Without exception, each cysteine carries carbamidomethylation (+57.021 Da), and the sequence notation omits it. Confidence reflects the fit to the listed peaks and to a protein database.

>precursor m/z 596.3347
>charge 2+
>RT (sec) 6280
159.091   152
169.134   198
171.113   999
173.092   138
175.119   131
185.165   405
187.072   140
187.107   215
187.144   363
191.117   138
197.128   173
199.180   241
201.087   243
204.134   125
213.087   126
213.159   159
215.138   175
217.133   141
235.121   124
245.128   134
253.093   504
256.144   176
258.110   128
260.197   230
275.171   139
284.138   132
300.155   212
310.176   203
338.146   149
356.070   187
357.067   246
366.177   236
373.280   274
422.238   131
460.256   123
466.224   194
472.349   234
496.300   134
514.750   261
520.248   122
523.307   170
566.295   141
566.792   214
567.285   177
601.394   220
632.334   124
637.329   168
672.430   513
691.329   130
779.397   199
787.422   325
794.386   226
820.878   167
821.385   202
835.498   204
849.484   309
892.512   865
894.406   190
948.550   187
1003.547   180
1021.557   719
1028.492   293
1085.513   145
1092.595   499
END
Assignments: b2 (171.11); y8 (892.51); y9 (1021.56); y6 (672.43); y10 (1092.60); y3 (373.28); y4 (472.35); y2 (260.20); y5 (601.39); b3 (300.16); y7 (835.50); y9-H2O (1003.55); AEG internal (258.11)
Peptide call: VAEGYAEVLLK, 0.99
Elemental formula: C55H90N12O17 | Theoretical neutral mass: 1190.6547 Da | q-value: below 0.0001 | Measured neutral mass: 1190.655 Da | Order not shown by the fragments: L10-K11

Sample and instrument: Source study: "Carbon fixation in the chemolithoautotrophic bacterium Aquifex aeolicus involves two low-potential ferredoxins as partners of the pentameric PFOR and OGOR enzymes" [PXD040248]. organism=Aquifex aeolicus. Experimental condition: strain: VF5; material: cells; medium: SME mineral medium with thiosulfate under H2/CO2; time: late exponential phase; extract: total protein extract (5% SDS), S-Trap digestion. The protease here was trypsin. Instrument: Q Exactive; fragmentation: HCD.